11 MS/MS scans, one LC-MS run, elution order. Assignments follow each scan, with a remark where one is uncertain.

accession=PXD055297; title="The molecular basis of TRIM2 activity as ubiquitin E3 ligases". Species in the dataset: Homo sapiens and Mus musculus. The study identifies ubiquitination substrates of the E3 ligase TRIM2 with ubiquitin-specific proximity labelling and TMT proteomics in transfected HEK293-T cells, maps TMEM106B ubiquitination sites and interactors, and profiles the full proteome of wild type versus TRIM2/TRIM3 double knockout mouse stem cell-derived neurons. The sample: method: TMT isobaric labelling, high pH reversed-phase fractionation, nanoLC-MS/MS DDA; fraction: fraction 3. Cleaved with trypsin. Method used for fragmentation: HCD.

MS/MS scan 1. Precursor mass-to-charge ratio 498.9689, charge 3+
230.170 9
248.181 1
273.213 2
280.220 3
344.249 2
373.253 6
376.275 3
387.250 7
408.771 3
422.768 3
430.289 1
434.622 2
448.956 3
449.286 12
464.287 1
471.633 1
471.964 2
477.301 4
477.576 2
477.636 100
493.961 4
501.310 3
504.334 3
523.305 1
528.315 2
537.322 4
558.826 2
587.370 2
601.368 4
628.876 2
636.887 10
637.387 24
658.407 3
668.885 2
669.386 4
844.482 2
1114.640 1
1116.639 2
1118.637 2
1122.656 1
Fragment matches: 230.170 cleaved tag, 376.275 y(1), 387.250 b(3)++, 422.768 b(4)++, 477.636 precursor-CH4SO+++, 504.334 y(2), 587.370 y(3)-CH4SO, 658.407 y(4)-CH4SO
Top candidate: [TMT6plex]-K[TMT6plex]GEAM[Oxidation]QK[TMT6plex]
ID confidence: good
Other possibilities: none close
PTMs: a TMT 6/10/11-plex tag on the N-terminus, a TMT 6/10/11-plex tag on K1, oxidation on M5 and a TMT 6/10/11-plex tag on K7

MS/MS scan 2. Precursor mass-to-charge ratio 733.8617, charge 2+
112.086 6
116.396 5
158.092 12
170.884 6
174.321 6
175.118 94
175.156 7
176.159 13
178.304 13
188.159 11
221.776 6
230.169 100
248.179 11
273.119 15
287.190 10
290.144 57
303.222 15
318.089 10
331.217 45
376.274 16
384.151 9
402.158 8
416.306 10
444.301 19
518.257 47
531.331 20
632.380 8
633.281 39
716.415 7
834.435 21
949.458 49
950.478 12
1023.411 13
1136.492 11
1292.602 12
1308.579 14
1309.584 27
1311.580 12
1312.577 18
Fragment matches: 112.086 imm. R-NH3, 158.092 y(1)-NH3, 175.118 y(1), 230.169 cleaved tag, 273.119 y(2)-NH3, 290.144 y(2), 303.222 a(1), 318.089 int(SDD), 331.217 b(1), 402.158 y(3)-NH3, 416.306 a(2), 444.301 b(2), 518.257 y(4), 531.331 b(3), 632.380 b(4), 633.281 y(5), 834.435 b(6), 949.458 b(7), 1023.411 y(9), 1136.492 y(10), 1292.602 b(10)
Top candidate: [TMT6plex]-TLSTSDDVEDR
ID confidence: firm
Other possibilities: none close
PTMs: a TMT 6/10/11-plex tag on the N-terminus

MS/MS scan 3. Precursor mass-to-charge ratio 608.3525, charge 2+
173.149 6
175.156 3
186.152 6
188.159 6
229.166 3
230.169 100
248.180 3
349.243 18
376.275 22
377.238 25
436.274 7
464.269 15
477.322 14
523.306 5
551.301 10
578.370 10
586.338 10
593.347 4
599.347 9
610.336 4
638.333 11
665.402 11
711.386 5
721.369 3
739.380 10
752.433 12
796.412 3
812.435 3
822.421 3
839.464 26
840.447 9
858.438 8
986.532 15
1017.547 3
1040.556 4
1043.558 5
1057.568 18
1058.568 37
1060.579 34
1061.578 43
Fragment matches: 230.169 cleaved tag, 349.243 a(1), 376.275 y(1), 377.238 b(1), 436.274 a(2), 464.269 b(2), 477.322 y(2), 523.306 a(3), 551.301 b(3), 578.370 y(3), 599.347 precursor-H2O++, 610.336 a(4), 638.333 b(4), 665.402 y(4), 711.386 a(5), 721.369 b(5)-H2O, 739.380 b(5), 752.433 y(5), 822.421 b(6)-H2O, 839.464 y(6)
Top candidate: [TMT6plex]-FSSSTTK[TMT6plex]
ID confidence: firm
Other possibilities: none close
PTMs: a TMT 6/10/11-plex tag on the N-terminus and a TMT 6/10/11-plex tag on K7

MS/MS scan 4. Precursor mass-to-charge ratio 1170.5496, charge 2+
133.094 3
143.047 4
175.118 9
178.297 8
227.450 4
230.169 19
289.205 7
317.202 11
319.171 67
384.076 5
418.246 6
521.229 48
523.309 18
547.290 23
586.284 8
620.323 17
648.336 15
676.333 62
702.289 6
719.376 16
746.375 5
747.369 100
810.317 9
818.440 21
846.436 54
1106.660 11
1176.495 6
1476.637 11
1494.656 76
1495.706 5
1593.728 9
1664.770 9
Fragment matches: 175.118 y(1), 230.169 cleaved tag, 289.205 a(1), 317.202 b(1), 319.171 y(3), 418.246 b(2), 521.229 y(5), 547.290 b(3), 648.336 a(4), 676.333 b(4), 719.376 a(5), 747.369 b(5), 810.317 y(8), 818.440 a(6), 846.436 b(6), 1476.637 y(16)-H2O, 1494.656 y(16), 1593.728 y(17), 1664.770 y(18)
Top candidate: [TMT6plex]-STEEAVPGSSSVAVSSDSDGSR
ID confidence: good
Other possibilities: none close
PTMs: a TMT 6/10/11-plex tag on the N-terminus

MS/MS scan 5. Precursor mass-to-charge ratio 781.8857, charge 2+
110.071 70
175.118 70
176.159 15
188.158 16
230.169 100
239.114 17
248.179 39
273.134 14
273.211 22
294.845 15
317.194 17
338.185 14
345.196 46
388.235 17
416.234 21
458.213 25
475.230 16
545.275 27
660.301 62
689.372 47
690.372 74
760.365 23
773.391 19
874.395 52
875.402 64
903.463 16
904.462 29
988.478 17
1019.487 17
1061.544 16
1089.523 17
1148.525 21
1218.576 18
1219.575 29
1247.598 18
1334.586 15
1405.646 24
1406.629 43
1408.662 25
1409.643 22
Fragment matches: 110.071 imm. H, 175.118 y(1), 230.169 cleaved tag, 338.185 y(2), 345.196 b(1), 388.235 a(2), 416.234 b(2), 458.213 y(3)-NH3, 545.275 b(3), 660.301 b(4), 689.372 y(5), 874.395 b(6), 903.463 y(7), 1218.576 y(10)
Top candidate: [TMT6plex]-DAEDVDLTHYR
ID confidence: firm
Other possibilities: none close
PTMs: a TMT 6/10/11-plex tag on the N-terminus

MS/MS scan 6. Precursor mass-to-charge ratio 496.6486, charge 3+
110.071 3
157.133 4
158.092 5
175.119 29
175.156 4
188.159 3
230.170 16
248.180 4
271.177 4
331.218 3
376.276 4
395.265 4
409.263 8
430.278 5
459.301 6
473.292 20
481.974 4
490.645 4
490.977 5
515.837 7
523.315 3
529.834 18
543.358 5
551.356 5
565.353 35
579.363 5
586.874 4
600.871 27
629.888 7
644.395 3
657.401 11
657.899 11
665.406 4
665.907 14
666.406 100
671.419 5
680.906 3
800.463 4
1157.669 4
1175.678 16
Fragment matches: 158.092 y(1)-NH3, 175.119 y(1), 230.170 cleaved tag, 271.177 y(2)-NH3, 331.218 b(1), 409.263 b(3)++, 430.278 y(4), 473.292 b(4)++, 490.645 precursor-H2O+++, 490.977 precursor-NH3+++, 529.834 b(5)++, 543.358 y(5), 565.353 b(6)++, 579.363 y(8)++, 600.871 b(7)++, 671.419 y(6), 800.463 y(7)
Top candidate: [TMT6plex]-TK[TMT6plex]EQLAALR
ID confidence: firm
Other possibilities: none close
PTMs: a TMT 6/10/11-plex tag on the N-terminus and a TMT 6/10/11-plex tag on K2

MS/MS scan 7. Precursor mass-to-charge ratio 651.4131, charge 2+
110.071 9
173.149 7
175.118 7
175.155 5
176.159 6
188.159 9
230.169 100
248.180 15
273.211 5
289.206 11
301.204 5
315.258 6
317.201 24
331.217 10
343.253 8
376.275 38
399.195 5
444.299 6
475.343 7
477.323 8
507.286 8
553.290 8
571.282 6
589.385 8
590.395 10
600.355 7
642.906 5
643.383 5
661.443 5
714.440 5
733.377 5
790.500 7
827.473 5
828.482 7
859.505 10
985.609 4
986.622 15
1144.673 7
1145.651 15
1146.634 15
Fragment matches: 230.169 cleaved tag, 289.206 a(1), 317.201 b(1), 376.275 y(1), 475.343 y(2), 589.385 y(3), 600.355 b(4), 827.473 b(6)
Top candidate: [TMT6plex]-SPVSINVK[TMT6plex]
ID confidence: firm
Other possibilities: none close
PTMs: a TMT 6/10/11-plex tag on the N-terminus and a TMT 6/10/11-plex tag on K8

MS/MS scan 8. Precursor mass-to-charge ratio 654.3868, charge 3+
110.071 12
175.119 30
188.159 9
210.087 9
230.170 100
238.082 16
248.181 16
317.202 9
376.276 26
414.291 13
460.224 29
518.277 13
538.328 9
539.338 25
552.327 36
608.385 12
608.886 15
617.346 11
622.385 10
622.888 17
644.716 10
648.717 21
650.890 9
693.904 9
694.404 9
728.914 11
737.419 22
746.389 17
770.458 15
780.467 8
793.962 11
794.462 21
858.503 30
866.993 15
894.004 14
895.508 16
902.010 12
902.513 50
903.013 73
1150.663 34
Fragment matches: 175.119 y(1), 230.170 cleaved tag, 317.202 b(1), 518.277 b(3), 552.327 b(6)++, 608.385 y(9)++, 608.886 y(9)++ isotope, 617.346 b(4), 648.717 precursor-NH3+++, 693.904 b(9)++, 694.404 b(9)++ isotope, 728.914 b(10)-NH3++, 737.419 b(10)++, 746.389 b(5), 793.962 b(11)++, 858.503 y(8)
Top candidate: [TMT6plex]-SNSVEK[TMT6plex]PVSSLLSR
ID confidence: tentative
Other possibilities: [TMT6plex]-SNSVEK[TMT6plex]PVSSILSR, speculative
The I/L forms fit the peaks equally well.

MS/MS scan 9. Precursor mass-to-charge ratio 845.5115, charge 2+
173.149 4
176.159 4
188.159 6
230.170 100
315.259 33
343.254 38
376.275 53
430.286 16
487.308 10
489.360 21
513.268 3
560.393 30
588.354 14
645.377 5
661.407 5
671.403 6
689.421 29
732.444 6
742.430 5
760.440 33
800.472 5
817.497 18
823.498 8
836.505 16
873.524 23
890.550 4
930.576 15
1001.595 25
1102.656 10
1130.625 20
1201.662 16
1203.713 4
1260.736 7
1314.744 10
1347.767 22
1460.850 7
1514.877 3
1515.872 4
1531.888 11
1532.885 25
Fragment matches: 230.170 cleaved tag, 315.259 a(1), 343.254 b(1), 376.275 y(1), 430.286 b(2), 487.308 b(3), 489.360 y(2), 560.393 y(3), 588.354 b(4), 732.444 a(6), 742.430 b(6)-H2O, 760.440 b(6), 800.472 y(5)-NH3, 817.497 y(5), 836.505 precursor-H2O++, 873.524 b(7), 930.576 y(6), 1130.625 b(9), 1201.662 b(10), 1203.713 y(9), 1260.736 y(10), 1314.744 b(11), 1347.767 y(11)
Top candidate: [TMT6plex]-ISGTTALQEALK[TMT6plex]
ID confidence: firm
Other possibilities: none close
PTMs: a TMT 6/10/11-plex tag on the N-terminus and a TMT 6/10/11-plex tag on K12

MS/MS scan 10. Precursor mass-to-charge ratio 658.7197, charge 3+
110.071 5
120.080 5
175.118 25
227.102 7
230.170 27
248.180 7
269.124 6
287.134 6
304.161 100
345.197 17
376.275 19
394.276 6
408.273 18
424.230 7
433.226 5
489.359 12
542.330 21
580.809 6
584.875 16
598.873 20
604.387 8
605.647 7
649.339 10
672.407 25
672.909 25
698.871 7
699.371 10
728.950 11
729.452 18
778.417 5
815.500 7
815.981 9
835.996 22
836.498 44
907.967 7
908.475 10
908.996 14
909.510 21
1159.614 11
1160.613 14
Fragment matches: 120.080 imm. F, 175.118 y(1), 230.170 cleaved tag, 269.124 int(PGN), 287.134 y(2)-NH3, 304.161 y(2), 345.197 b(1), 408.273 b(3)++, 542.330 b(6)++, 598.873 b(7)++, 672.407 b(8)++, 672.909 b(8)++ isotope, 728.950 b(9)++, 729.452 b(9)++ isotope, 835.996 b(11)++, 836.498 b(11)++ isotope, 1159.614 y(10), 1160.613 y(10) isotope
Top candidate: [TMT6plex]-DLK[TMT6plex]PGNIFLVDER
ID confidence: firm
Other possibilities: none close
PTMs: a TMT 6/10/11-plex tag on the N-terminus and a TMT 6/10/11-plex tag on K3

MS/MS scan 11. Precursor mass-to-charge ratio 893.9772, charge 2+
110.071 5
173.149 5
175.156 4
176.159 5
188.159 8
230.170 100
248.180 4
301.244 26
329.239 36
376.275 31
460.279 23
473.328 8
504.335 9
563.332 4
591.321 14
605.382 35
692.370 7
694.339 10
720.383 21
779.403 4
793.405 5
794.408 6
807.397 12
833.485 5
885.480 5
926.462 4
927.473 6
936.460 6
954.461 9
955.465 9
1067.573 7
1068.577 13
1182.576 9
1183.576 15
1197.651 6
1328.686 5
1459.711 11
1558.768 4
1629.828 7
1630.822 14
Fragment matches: 230.170 cleaved tag, 301.244 a(1), 329.239 b(1), 376.275 y(1), 460.279 b(2), 504.335 y(2), 591.321 b(3), 605.382 y(3), 779.403 a(5), 807.397 b(5), 926.462 a(6), 936.460 b(6)-H2O, 954.461 b(6), 955.465 b(6) isotope, 1182.576 b(8)
Top candidate: [TMT6plex]-VMMESFIDTQK[TMT6plex]
ID confidence: firm
Other possibilities: none close
PTMs: a TMT 6/10/11-plex tag on the N-terminus and a TMT 6/10/11-plex tag on K11